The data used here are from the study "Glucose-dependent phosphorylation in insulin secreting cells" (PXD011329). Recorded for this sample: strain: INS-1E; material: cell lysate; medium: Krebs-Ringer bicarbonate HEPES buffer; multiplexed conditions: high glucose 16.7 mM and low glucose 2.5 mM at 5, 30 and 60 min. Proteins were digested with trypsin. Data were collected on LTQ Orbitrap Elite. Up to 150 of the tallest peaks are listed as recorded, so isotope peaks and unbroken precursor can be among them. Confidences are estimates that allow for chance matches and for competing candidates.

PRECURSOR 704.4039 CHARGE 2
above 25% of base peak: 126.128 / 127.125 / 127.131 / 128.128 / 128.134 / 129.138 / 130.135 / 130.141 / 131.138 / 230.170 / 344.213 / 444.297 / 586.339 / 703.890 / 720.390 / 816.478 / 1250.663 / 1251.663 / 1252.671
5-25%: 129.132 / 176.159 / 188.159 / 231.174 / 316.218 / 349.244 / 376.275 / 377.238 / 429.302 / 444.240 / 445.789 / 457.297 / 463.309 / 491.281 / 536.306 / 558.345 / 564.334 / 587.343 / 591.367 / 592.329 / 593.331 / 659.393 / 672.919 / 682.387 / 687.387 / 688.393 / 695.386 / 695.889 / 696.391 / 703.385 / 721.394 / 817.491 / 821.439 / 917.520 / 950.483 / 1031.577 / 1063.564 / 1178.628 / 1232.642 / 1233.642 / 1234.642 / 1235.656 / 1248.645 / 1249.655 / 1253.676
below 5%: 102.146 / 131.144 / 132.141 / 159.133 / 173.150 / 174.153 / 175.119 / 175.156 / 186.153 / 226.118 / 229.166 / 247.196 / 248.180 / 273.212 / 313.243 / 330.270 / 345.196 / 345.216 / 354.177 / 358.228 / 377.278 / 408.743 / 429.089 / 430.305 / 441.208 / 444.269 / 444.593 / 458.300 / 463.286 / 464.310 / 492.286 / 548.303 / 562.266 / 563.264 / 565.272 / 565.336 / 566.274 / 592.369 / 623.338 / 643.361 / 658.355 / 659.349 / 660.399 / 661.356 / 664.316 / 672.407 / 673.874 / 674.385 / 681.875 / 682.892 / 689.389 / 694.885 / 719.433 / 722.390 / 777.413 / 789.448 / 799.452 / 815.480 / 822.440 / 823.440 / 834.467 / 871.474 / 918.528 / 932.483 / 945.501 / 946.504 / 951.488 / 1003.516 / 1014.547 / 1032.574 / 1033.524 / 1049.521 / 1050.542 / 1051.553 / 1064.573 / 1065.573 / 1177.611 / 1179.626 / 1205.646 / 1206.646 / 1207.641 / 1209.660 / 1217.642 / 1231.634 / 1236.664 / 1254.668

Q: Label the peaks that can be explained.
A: 376.275 y1+, 463.309 y2+, 591.367 y3+, 816.478 y5+, 408.743 y5++, 917.520 y6+, 1031.577 y7+, 377.238 b1+, 491.281 b2+, 592.329 b3+, 945.501 b6+, 799.452 y5-NH3+, 1014.547 y7-NH3+, 349.244 a1+, 463.286 a2+, 564.334 a3+, 695.889 p-NH3++, 354.177 internal PQQ, 441.208 internal NTPQ, 230.170 whole tag, 126.128 reporter, 127.125 reporter, 127.131 reporter, 128.128 reporter, 128.134 reporter, 129.132 reporter, 129.138 reporter, 130.135 reporter, 130.141 reporter, 131.138 reporter, 131.144 reporter, 132.141 reporter iso1, 231.174 whole tag iso1, 377.278 y1+ iso1, 464.310 y2+ iso1, 492.286 b2+ iso1, 565.336 a3+ iso1, 592.369 y3+ iso1, 593.331 b3+ iso1, 696.391 p-NH3++ iso1, 918.528 y6+ iso1, 946.504 b6+ iso1, 1032.574 y7+ iso1

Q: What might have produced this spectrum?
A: [TMT6plex]-FNTPQQSK[TMT6plex]
Confidence: 99%

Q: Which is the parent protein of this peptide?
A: Obg-like ATPase 1 (Ola1, A0JPJ7), residues 387 to 394.